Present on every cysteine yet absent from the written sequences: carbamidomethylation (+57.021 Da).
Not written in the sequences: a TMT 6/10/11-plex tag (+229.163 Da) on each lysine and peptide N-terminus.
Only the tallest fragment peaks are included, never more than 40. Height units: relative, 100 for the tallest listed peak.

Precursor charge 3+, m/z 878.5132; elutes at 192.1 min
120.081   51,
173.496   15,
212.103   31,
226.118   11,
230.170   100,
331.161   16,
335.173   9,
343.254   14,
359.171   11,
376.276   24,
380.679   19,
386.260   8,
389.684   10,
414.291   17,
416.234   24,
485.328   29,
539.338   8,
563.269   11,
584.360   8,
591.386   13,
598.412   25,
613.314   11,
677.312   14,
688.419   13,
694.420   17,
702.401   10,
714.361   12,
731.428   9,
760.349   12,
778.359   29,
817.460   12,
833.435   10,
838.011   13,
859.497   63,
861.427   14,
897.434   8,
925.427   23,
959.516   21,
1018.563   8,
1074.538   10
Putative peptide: LAALPEKPPAIDWAYYK - confident
Modifications: only the fixed ones | Molecular formula: C119[13C]12H200N23[15N]3O30 | Calculated mass: 2632.5237 Da | Precursor mass error: -2.3 ppm | Matched intensity: 39% | Backbone bonds with an ion: 10 of 16
Peak labels: 376.276: y1 +K, 539.338: y2 +Y, 702.401: y3 +Y, 959.516: y5 +WA, 1074.538: y6 +D, 1018.563: y13^2+, 343.254: b1 +L, 414.291: b2 +A, 485.328: b3 +A, 598.412: b4 +L, 591.386: b7^2+ +PEK, 838.011: b12^2+, 584.360: internal PEK, 230.170: cleaved tag

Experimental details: Origin (species): Sus scrofa domesticus. Sample details: strain: Large White; material: myocardial tissue. Proteolysis was carried out with trypsin. MS/MS on Orbitrap Fusion, fragmentation by HCD.